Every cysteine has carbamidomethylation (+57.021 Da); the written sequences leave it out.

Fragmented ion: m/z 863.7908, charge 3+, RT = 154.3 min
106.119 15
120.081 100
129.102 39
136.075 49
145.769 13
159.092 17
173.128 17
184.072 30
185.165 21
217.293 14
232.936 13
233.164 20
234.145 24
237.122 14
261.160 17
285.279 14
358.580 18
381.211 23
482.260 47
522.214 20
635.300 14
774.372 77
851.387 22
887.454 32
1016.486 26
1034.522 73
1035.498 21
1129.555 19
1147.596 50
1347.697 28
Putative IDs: {"YTQEIFSFLISLIFIYETFSK": "99%"}
Chemical formula: C128H185N23O34
Theoretical neutral mass: 2588.3454 Da
Intensity explained: 78%
Source protein: Band 3 anion transport protein (Slc4a1, P04919)
Protein positions: 538-558
Organism: Mus musculus
Assigned peaks: 120.081 imm F, 129.102 y1-H2O, 136.075 imm Y, 233.164 int(IF-CO), 234.145 y2, 237.122 a2, 261.160 int(IF), 381.211 y3, 482.260 y4, 522.214 b4, 635.300 b5, 774.372 y6, 851.387 b7-H2O, 887.454 y7, 1016.486 b8, 1034.522 y8, 1129.555 b9, 1147.596 y9, 1347.697 y11

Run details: The sample was sourced from Mus musculus. Conditions of this sample: genotype: wild type; material: heart; extract: integral membrane fraction (carbonate-extracted); time: adult. The protease here was trypsin.